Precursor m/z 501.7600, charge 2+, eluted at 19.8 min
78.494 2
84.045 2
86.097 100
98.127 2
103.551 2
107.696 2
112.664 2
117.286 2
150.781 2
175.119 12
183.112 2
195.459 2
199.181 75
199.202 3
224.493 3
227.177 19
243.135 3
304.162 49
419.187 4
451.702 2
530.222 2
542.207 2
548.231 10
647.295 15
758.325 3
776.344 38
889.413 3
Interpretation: LLEMPPM[+15.9949]R
P(correct): 50%
Runners-up: LLEM[+15.9949]PPMR (confidence 45%)
Species: Sordaria macrospora
Neutral mass: 1001.505 Da
Fragment matches for the leading candidate:
78.494 2 ?
84.045 2 imm E-18
86.097 100 imm L/I
98.127 2 ?
103.551 2 ?
107.696 2 ?
112.664 2 ?
117.286 2 ?
150.781 2 ?
175.119 12 y1
183.112 2 ?
195.459 2 ?
199.181 75 a2
199.202 3 ?
224.493 3 ?
227.177 19 b2
243.135 3 internal LE
304.162 49 ?
419.187 4 ?
451.702 2 ?
530.222 2 ?
542.207 2 ?
548.231 10 ?
647.295 15 y5
758.325 3 y6-18
776.344 38 y6
889.413 3 y7

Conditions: Source species: Sordaria macrospora. Recorded for this sample: genotype: wild type; medium: SWG medium. The proteins had been digested by trypsin. The instrument was Q Exactive HF, and the fragmentation method was HCD.